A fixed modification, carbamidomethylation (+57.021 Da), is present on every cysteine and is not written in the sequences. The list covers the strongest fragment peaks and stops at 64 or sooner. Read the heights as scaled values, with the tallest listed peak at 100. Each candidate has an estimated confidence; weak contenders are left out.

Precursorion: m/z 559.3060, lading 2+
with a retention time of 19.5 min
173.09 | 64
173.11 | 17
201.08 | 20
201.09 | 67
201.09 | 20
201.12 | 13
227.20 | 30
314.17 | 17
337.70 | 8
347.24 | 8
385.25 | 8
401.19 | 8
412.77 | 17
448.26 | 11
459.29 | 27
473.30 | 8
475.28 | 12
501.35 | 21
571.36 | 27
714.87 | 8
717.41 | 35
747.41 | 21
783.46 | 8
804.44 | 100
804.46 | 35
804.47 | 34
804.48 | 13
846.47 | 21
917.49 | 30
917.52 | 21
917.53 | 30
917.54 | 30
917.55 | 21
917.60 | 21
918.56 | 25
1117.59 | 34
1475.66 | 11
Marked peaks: 501.35: y5+, 717.41: y7+, 804.44: y8+, 917.53: y9+, 201.09: b2+, 314.17: b3+, 173.09: a2+
Proposed peptide: AELSDTGVVVK
ID confidence: probable
Mods: none
Formula: C48H84N12O18
Mass error: -4.7 ppm
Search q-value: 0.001
Residues the ladder does not order: A1-E2, D5-T6, G7-K11

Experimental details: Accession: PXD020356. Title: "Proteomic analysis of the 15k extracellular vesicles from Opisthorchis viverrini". Organism of origin: Opisthorchis viverrini. Conditions of this sample: material: extracellular vesicles pelleting at 15,000 g (microvesicles); extract: EV cargo (luminal) proteins. Digestion: trypsin. Measurements were performed with TripleTOF 6600 as the instrument.